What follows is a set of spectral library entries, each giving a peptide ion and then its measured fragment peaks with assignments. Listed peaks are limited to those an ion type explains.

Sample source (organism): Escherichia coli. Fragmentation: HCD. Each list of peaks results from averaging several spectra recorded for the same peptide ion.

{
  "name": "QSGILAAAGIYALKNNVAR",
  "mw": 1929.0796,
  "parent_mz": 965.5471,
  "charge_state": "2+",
  "mz_values": [136.076,175.119,198.087,200.103,216.098,229.095,242.150,246.156,271.140,273.119,284.194,313.188,358.210,368.194,369.177,371.231,386.204,481.279,482.263,553.301,570.323,573.314,624.332,641.365,680.892,694.387,695.375,701.407,769.425,772.947,814.489,885.528,956.552,957.041,1048.593,1161.674,1218.699,1289.738,1360.771,1431.811,1544.897],
  "intensity_values": [73,38,5,16,28,5,14,6,5,29,4,5,17,18,29,15,36,9,27,27,12,19,20,10,10,4,7,21,9,18,18,30,66,100,68,19,98,92,90,87,56],
  "label": ["Imm-Y","y1","b2-H2O","internal AAG","b2","internal NN","internal AGI","y2","internal AAAG","b3","internal GIL","internal AAGI","a4","b4-H2O","b4-NH3","internal SGIL","b4","b5-H2O","b5-NH3","b6-NH3","b6","y5","b7-NH3","b7","y13^2+","b8-H2O","b8-NH3","y6","b9","y15^2+","y7","y8","precursor-H2O^2+","precursor-NH3^2+","y9","y10","y11","y12","y13","y14","y15"]
}
Confidence in the match: 0.99

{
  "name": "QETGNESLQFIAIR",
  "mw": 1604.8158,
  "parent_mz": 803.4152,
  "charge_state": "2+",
  "mz_values": [101.071,102.055,120.081,159.076,175.119,230.114,240.098,241.081,244.093,258.108,273.119,288.203,341.145,342.130,359.156,359.240,399.151,472.325,513.191,619.394,642.235,747.456,794.411,860.539,947.569,1076.610,1190.647,1247.677,1348.726],
  "intensity_values": [11,17,85,6,58,22,16,12,5,25,14,17,7,21,7,52,11,19,11,34,22,37,100,23,55,25,11,21,40],
  "label": ["a1","Imm-E","Imm-F","internal TG","y1","a2","b2-H2O","b2-NH3","internal NE","b2","internal TGN","y2","b3-H2O","b3-NH3","b3","y3","b4-NH3","y4","b5-NH3","y5","b6-NH3","y6","precursor-H2O^2+","y7","y8","y9","y10","y11","y12"]
}
Confidence in the match: 0.99